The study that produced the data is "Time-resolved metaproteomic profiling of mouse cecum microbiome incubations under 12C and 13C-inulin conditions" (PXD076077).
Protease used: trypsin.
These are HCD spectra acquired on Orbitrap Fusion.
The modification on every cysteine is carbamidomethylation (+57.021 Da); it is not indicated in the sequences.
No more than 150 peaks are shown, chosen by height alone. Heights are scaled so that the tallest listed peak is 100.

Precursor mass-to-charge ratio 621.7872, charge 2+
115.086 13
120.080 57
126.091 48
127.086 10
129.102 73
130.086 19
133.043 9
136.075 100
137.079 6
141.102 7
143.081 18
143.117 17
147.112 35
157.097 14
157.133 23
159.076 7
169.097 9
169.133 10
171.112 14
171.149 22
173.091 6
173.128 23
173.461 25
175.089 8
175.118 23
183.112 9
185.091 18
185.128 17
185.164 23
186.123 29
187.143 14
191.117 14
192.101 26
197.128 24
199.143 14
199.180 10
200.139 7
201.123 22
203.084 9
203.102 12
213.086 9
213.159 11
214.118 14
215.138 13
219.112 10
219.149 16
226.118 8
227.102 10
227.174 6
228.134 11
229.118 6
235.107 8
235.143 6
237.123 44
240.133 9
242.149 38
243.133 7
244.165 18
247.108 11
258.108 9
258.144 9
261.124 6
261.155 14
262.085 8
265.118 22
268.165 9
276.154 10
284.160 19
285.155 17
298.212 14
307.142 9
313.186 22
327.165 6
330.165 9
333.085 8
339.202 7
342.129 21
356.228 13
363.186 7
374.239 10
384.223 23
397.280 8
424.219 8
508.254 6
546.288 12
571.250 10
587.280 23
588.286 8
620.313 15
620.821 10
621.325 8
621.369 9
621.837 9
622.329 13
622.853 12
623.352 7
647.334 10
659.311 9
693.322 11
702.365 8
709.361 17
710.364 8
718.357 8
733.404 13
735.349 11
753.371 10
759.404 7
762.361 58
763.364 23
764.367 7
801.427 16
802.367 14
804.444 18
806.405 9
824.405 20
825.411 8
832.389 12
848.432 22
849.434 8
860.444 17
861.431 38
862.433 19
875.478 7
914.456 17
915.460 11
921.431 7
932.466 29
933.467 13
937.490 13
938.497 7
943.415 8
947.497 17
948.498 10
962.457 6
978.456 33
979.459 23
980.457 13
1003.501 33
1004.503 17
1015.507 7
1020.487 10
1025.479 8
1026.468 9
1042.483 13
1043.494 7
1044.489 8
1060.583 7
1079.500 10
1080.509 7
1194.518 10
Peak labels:
| m/z | ion |
|---|---|
| 147.112 | y1 +K |
| 261.155 | y2 +N |
| 374.239 | y3 +L |
| 546.288 | y5 +GD |
| 693.322 | y6 +M[Oxidation] |
| 806.405 | y7 +I |
| 921.431 | y8 +D |
| 978.456 | y9 +G |
| 1079.500 | y10 +T |
| 265.118 | b2 +YT |
| 129.102 | y1-H2O |
| 130.086 | y1-NH3 |
| 356.228 | y3-H2O |
| 914.456 | y9-CH4SO |
| 1015.507 | y10-CH4SO |
| 247.108 | b2-H2O |
| 237.123 | a2 |
| 136.075 | imm Y |
| 137.079 | imm Y isotope |
| 915.460 | y9-CH4SO isotope |
| 979.459 | y9 isotope |
| 980.457 | y9 2nd isotope |
| 1080.509 | y10 isotope |
Best hit: YTGDIM[Oxidation]GDLNK (very high)
Modified residues: oxidation on M6
Molecular formula: C52H83N13O20S
Calculated monoisotopic mass: 1241.5598 Da
Precursor mass error: +0.0 ppm
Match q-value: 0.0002
Neutral mass: 1241.560 Da
Order taken from the database: G7-D8